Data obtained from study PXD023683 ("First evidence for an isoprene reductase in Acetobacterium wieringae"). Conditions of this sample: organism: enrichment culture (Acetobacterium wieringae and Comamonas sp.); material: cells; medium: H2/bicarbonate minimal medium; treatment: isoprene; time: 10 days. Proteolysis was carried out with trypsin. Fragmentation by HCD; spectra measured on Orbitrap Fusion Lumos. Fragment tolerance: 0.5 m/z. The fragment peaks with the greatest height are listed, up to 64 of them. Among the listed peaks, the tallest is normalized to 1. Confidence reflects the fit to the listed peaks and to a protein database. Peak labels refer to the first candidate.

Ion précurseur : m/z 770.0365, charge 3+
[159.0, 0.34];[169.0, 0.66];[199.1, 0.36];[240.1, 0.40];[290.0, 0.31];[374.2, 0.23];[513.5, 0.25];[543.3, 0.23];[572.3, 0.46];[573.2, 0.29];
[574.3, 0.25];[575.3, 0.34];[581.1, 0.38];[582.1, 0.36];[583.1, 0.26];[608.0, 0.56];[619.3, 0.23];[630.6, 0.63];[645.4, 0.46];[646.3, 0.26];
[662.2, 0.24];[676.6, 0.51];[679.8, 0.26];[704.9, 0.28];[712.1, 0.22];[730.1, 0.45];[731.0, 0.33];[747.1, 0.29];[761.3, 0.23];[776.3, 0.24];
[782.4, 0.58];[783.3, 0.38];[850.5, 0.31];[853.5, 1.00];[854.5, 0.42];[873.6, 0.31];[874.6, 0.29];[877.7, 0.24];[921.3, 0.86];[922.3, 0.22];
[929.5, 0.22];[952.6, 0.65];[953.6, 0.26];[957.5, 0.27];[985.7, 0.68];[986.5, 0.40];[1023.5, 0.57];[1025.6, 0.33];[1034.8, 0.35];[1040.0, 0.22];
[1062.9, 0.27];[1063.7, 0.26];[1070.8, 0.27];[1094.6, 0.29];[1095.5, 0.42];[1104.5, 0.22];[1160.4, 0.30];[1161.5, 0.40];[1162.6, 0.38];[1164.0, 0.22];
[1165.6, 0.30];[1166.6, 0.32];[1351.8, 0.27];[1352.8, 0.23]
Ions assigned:
mz,ion
290.0,y2
574.3,y5
645.4,y6
782.4,y7
853.5,y8
952.6,y9
1023.5,y10
1094.6,y11
1165.6,y12
1351.8,y13
676.6,y13++
712.1,y14++
776.3,y15++
877.7,y17++
921.3,y18++
985.7,y19++
1034.8,y20++
1070.8,y21++
169.0,b2
240.1,b3
957.5,b10
572.3,b11++
608.0,b12++
159.0,imm(W)
783.3,y7 M+1
854.5,y8 M+1
953.6,y9 M+1
1352.8,y13 M+1
Likeliest peptide: APAVESSDEAWAAAVAHANAVDR, very strong, 99%
Calculated mass: 2307.0880 Da
Precursor mass error: -0.1 ppm
Share of listed intensity explained: 52%
Bond coverage: 17 of 22
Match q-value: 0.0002